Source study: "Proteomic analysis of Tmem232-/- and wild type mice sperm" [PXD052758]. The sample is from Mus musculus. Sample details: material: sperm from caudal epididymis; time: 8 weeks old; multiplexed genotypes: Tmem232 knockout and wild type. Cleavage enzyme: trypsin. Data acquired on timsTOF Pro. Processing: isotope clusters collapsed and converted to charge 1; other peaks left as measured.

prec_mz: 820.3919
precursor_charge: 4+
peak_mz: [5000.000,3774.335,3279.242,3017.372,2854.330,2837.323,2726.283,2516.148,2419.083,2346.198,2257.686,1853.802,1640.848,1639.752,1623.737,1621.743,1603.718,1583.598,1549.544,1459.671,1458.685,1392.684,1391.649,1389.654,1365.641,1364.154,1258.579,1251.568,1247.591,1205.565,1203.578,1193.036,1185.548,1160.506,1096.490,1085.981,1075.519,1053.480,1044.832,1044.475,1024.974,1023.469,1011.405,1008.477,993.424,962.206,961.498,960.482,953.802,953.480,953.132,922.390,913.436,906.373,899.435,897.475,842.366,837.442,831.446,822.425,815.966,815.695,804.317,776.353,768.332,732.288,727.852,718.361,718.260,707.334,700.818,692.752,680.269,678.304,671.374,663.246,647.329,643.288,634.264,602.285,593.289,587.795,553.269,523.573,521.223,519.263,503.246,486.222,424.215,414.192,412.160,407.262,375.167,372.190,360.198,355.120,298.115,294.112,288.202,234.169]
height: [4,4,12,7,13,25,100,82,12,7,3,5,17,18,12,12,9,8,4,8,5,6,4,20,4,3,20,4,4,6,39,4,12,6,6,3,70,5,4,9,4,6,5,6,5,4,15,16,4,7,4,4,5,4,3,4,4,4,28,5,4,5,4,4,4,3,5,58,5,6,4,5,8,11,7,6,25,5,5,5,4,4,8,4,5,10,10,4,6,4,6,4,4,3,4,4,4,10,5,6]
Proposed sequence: FLYEPLPVESHLDHC(cam)MHDHFNAEIVTK, 90%
Molecular formula: C148H216N38O43S2; Mass error: +1.8 ppm; Protein's organism: Mus musculus
Fragment matches:
m/z 407.262: internal-PLPV
m/z 424.215: b3+
m/z 503.246: internal-LYEP
m/z 553.269: b4+
m/z 1044.475: y26+++
m/z 1044.832: b26+++
m/z 1053.480: b17++
m/z 1160.506: y19++
m/z 1258.579: y21++
m/z 1853.802: y15+
m/z 2419.083: y20+
m/z 2516.148: y21+
m/z 2726.283: y23+
m/z 2837.323: y24-H2O+